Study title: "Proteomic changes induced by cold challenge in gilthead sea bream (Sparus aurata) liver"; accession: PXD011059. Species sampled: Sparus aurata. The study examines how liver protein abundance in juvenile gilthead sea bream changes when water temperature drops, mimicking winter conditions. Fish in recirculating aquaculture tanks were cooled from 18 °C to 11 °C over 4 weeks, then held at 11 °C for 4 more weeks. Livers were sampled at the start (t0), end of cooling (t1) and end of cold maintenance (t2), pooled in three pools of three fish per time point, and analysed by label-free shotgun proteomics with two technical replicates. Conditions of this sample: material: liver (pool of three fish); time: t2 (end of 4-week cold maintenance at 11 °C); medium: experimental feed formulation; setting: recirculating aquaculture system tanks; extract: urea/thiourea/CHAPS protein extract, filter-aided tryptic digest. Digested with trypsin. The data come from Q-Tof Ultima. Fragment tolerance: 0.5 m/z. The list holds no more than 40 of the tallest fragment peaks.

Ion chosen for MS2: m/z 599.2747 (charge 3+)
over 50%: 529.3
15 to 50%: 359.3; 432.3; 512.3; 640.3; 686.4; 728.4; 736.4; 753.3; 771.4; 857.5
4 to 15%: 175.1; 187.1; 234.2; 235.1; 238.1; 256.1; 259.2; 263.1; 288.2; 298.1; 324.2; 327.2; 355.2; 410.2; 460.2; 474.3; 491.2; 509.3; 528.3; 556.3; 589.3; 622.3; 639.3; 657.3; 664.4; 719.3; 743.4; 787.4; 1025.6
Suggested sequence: MMVGHTNPAEAQPGTVR
Estimated confidence: 99%
Could also be: -
Elemental formula: C74H122N24O24S2
Theoretical neutral mass: 1794.8505 Da
Share of listed intensity explained: 59%
Protein match: Nucleoside diphosphate kinase (NME4, A0A671W9T0)
Protein positions: 129-145
Precursor neutral mass: 1794.802 Da
Order taken from the database: V3-G4, T6-N7, P8-A9, A11-Q12, G14-V16
Matched peaks:
ion	m/z
y1	175.1
a2	235.1
y2-H2O or y5-H2O++	256.1
b2	263.1
y4	432.3
y13+++	460.2
y5-NH3 or y15+++	512.3
a5	528.3
y5	529.3
b5	556.3
b6-H2O or y6-H2O	639.3
y6-NH3	640.3
y6 or b6	657.3
y7	728.4
a7	743.4
b7	771.4
y8	857.5
y10	1025.6